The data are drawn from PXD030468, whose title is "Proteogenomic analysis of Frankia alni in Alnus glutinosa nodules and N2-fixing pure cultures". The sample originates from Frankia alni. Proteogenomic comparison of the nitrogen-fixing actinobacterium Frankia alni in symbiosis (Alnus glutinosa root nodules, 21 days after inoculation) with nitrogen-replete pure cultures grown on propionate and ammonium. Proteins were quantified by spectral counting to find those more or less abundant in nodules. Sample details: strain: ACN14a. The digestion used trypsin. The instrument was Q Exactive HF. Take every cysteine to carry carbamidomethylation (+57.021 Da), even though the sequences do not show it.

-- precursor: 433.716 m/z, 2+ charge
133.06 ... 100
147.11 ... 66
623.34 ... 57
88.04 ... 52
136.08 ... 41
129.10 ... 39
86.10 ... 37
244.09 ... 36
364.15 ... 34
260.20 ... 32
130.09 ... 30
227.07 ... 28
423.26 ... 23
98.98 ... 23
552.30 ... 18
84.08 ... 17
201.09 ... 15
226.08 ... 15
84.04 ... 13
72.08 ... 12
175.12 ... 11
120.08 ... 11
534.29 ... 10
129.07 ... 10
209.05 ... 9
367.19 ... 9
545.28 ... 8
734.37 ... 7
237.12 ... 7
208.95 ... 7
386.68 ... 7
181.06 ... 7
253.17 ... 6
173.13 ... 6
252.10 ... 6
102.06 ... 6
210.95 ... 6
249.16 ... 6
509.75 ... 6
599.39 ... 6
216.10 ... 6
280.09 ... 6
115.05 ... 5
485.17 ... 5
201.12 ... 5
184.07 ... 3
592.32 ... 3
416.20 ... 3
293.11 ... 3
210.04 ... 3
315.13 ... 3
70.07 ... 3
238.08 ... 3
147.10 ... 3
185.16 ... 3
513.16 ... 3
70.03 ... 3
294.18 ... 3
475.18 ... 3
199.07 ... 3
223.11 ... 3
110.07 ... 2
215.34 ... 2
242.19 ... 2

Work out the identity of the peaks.
84.04: E-H2O immonium, 84.08: K-NH3 immonium, 86.10: L/I immonium, 88.04: a1, 102.06: E immonium, 129.10: y1-H2O, 130.09: y1-NH3, 136.08: Y immonium, 147.11: y1, 201.09: internal AE, 216.10: a2, 226.08: b2-H2O, 227.07: b2-NH3, 242.19: y2-H2O, 244.09: b2, 260.20: y2, 293.11: internal EY, 315.13: b3, 364.15: internal AEY, 367.19: y6-H2O(2+), 423.26: y3, 534.29: y4-H2O, 552.30: y4, 623.34: y5, 734.37: y6-NH3

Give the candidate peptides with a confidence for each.
1) DQAEYLK (high)

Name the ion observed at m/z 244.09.
m/z 244.09 represents b2, namely the first 2 residues (DQ), charge 1+.

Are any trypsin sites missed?
No site was missed.

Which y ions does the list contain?
y1, y2, y3, y4 and y5.

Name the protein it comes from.
Alkyl hydroperoxide reductase E (bcp, Q0RFQ6), residues 141 to 147.